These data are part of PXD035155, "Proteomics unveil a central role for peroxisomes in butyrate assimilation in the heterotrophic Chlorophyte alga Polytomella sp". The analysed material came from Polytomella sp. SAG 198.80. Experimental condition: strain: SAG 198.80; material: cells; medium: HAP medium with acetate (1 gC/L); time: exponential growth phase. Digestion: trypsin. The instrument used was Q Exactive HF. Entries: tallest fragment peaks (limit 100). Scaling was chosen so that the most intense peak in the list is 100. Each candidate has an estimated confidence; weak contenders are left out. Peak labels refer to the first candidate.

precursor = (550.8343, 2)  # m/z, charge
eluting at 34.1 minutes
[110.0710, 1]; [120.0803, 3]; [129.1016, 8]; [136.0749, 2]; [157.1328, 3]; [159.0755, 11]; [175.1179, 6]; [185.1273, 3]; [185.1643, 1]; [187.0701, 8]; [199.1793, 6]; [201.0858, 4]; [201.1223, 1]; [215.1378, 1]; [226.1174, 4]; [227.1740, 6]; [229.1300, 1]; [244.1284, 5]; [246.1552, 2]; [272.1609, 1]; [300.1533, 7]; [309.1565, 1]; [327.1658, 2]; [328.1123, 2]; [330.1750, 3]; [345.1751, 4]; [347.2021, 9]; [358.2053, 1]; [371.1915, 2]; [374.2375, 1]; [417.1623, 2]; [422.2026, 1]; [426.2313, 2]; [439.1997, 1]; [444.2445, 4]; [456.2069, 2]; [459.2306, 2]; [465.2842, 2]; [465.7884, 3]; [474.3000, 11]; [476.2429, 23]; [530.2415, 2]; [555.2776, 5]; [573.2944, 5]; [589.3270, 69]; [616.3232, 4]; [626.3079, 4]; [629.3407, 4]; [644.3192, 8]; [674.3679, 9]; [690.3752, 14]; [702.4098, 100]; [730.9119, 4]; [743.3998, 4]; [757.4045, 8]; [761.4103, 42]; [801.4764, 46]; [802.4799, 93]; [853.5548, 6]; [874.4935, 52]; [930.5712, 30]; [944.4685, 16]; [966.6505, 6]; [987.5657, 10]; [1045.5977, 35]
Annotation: 589.33 [y5+] | 874.49 [y8+] | 761.41 [y7+] | 690.38 [y6+] | 474.30 [y4+] | 199.18 [a2+] | 175.12 [y1+] | 227.17 [b2+] | 743.40 [y7-H2O+] | 358.21 [y3-NH3+]
Assignment: ILIATDVLSR
Certainty: 99%
Could also be: n/a
Mods: none
Precursor mass error: -5.5 ppm
Backbone bonds with an ion: 6 of 9
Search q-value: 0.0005
Neutral mass: 1099.654 Da